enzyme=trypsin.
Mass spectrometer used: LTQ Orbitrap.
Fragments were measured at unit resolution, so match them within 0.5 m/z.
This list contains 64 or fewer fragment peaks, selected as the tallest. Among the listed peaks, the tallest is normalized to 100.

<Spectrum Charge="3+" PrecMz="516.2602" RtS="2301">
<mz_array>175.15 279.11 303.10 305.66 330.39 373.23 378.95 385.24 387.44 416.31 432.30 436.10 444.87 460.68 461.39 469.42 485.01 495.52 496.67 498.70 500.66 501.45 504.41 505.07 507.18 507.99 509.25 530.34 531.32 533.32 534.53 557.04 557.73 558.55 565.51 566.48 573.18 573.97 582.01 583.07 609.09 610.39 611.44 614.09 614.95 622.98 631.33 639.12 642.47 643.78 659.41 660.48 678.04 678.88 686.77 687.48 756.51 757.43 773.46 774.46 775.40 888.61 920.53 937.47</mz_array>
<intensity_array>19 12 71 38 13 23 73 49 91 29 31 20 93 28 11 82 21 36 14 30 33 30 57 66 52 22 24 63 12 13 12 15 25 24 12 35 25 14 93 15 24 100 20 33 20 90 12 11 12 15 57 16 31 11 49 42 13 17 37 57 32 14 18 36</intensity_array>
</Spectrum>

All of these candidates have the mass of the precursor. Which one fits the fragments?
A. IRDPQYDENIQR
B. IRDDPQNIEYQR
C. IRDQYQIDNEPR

A
Matched b and y ion counts: 23 for A, 8 for B and 7 for C.

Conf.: 99%
Marked peaks: 175.15 [y1], 303.10 [y2], 416.31 [y3], 530.34 [y4], 659.41 [y5], 330.39 [y5 2+], 774.46 [y6], 937.47 [y7], 469.42 [y7 2+], 533.32 [y8 2+], 582.01 [y9 2+], 385.24 [b3], 610.39 [b5], 305.66 [b5 2+], 773.46 [b6], 387.44 [b6 2+], 888.61 [b7], 444.87 [b7 2+], 509.25 [b8 2+], 566.48 [b9 2+], 622.98 [b10 2+], 686.77 [b11 2+], 757.43 [y6-NH3], 531.32 [y4 13C], 611.44 [b5 13C], 660.48 [y5 13C], 775.40 [y6 13C]